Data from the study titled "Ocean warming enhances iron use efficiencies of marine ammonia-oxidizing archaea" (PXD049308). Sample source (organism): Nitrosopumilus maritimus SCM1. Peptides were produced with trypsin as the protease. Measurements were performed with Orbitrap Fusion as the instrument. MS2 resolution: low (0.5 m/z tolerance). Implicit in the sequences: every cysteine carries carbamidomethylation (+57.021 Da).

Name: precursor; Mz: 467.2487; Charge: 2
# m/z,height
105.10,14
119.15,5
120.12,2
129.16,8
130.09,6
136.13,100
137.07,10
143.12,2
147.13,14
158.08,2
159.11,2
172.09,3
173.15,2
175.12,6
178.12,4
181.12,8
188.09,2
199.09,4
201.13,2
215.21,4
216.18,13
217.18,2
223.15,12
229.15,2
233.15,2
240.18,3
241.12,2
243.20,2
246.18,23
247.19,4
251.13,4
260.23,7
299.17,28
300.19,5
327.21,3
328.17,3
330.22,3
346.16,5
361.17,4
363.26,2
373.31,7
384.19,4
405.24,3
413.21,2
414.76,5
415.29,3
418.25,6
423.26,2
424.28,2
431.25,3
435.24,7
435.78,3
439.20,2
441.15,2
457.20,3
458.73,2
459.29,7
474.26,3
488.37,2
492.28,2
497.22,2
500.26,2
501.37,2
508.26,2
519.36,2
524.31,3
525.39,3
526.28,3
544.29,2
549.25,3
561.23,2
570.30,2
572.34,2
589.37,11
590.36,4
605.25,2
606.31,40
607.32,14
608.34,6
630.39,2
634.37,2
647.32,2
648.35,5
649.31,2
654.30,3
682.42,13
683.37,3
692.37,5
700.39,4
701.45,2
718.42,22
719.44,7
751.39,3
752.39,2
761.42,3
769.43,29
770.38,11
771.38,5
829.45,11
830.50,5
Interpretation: SQETDLIK
ID confidence: 0.99
Mods: none | Molecular formula: C39H68N10O16 | Theoretical neutral mass: 932.4815 Da | Intensity explained: 25% | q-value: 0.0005 | Species: Nitrosopumilus maritimus | Stretches of unproven order: S1-Q2
Labelled peaks: 147.13 is y(1) | 260.23 is y(2) | 373.31 is y(3) | 488.37 is y(4) | 589.37 is y(5) | 718.42 is y(6) | 216.18 is b(2) | 561.23 is b(5) | 129.16 is y(1)-H2O | 572.34 is y(5)-NH3 | 700.39 is y(6)-H2O | 829.45 is y(7)-NH3 | 199.09 is b(2)-NH3 | 327.21 is b(3)-H2O | 328.17 is b(3)-NH3 | 769.43 is b(7)-H2O | 590.36 is y(5) isotope | 719.44 is y(6) isotope | 830.50 is y(7)-NH3 isotope